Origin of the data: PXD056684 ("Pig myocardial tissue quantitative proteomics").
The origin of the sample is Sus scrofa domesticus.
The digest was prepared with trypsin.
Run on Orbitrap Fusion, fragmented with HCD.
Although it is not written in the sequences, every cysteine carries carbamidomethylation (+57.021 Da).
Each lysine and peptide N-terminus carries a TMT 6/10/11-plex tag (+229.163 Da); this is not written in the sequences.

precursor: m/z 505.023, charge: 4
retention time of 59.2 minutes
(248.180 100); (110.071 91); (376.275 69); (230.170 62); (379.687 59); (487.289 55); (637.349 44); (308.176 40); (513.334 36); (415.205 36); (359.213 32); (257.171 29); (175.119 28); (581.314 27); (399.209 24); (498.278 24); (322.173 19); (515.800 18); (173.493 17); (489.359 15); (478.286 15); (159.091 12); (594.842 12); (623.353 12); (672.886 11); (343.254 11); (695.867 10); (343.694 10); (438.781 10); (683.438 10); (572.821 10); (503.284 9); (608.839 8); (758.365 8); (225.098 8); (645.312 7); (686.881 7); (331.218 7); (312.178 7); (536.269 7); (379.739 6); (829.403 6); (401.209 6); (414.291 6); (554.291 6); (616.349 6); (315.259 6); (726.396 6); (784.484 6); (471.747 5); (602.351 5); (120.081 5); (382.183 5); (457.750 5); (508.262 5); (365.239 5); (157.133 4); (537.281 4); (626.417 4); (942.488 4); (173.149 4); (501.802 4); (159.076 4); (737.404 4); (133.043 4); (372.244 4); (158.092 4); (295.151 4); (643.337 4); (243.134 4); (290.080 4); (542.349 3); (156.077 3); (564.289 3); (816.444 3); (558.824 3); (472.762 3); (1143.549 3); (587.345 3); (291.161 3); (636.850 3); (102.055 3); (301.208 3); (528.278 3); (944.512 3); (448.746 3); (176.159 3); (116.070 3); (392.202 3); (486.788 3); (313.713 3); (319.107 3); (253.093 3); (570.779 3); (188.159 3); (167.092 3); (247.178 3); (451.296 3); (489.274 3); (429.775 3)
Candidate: SVWVWEGESLQAQLR
Certainty: strong
Elemental formula: C89[13C]4H142N23[15N]O26
Intensity explained: 15%
Cleavages seen: 5 of 14
From protein: Probable cytosolic iron-sulfur protein assembly protein CIAO1 (CIAO1, A0A8D1EAG5)
Protein's organism: Sus scrofa
Neutral mass: 2016.063 Da
Order not shown by the fragments: S1-V2, V4-G7, E8-Q11, A12-L14
Peak identities:
- 175.119: y_1+
- 487.289: y_4+
- 944.512: y_8+
- 472.762: y_8++
- 401.209: y_13++++
- 602.351: b_3+
- 158.092: y_1-NH3+
- 102.055: immonium E
- 159.091: immonium W
- 230.170: intact tag
Probable co-eluting peptide: EFHDAIECTGIHK/4 at m/z 504.52, with y_1+ 376.275, y_2+ 513.334, y_3+ 626.417, b_3+ 643.337, y_4+ 683.438, b_4+ 758.365, y_5+ 784.484, b_5+ 829.403, b_6+ 942.488